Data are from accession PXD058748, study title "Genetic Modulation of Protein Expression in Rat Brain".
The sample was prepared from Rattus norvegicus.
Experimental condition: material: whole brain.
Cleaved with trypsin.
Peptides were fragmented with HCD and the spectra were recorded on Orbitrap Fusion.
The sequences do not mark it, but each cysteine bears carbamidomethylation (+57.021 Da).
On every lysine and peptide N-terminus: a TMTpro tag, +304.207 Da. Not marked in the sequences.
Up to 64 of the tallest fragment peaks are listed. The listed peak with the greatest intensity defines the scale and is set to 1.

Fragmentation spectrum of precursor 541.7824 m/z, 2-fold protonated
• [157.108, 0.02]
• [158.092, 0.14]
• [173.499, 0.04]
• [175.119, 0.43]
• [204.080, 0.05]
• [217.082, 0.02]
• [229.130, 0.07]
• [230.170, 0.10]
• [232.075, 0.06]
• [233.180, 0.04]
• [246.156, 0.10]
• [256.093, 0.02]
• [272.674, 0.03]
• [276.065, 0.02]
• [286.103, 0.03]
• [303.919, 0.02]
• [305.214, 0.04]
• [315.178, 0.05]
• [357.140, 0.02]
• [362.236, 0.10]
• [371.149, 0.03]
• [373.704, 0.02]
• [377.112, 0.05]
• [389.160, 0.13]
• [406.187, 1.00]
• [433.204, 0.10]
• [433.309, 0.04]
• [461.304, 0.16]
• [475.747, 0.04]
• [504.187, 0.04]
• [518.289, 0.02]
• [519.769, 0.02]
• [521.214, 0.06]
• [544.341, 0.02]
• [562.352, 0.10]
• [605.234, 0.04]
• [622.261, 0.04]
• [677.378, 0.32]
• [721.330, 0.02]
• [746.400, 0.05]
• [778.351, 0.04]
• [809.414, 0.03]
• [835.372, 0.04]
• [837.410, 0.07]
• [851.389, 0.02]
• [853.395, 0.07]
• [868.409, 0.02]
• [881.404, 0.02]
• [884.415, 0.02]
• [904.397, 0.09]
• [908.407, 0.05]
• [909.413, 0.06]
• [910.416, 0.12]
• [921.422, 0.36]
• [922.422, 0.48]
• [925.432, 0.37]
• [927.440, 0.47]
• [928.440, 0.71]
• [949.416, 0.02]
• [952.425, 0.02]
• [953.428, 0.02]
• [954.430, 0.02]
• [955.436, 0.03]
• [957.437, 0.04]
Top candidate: GVTDCAR (prob. 99%)
Formula: C37[13C]7H76N12[15N]2O15S; Monoisotopic mass: 1081.5511 Da; Precursor mass error: -0.8 ppm; Explained intensity: 46%; Cleavages seen: 6 of 6; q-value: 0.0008; Protein match: Mitochondrial glutamate carrier 2 (Slc25a18, Q505J6); Species: Rattus norvegicus; Precursor neutral mass: 1081.550 Da; Order not shown by the fragments: none
What each peak is: 406.187 = y3, 175.119 = y1, 677.378 = b4, 461.304 = b2, 158.092 = y1-NH3, 389.160 = y3-NH3, 246.156 = y2, 562.352 = b3, 362.236 = b1, 229.130 = y2-NH3, 837.410 = b5, 521.214 = y4, 232.075 = internal-CA, 377.112 = internal-TDC, 204.080 = internal-CA-CO, 305.214 = intact tag, 433.309 = a2, 622.261 = y5, 605.234 = y5-NH3, 504.187 = y4-NH3, 809.414 = a5, 721.330 = y6, 217.082 = internal-TD, 157.108 = y1-H2O, 276.065 = internal-DC, 544.341 = b3-H2O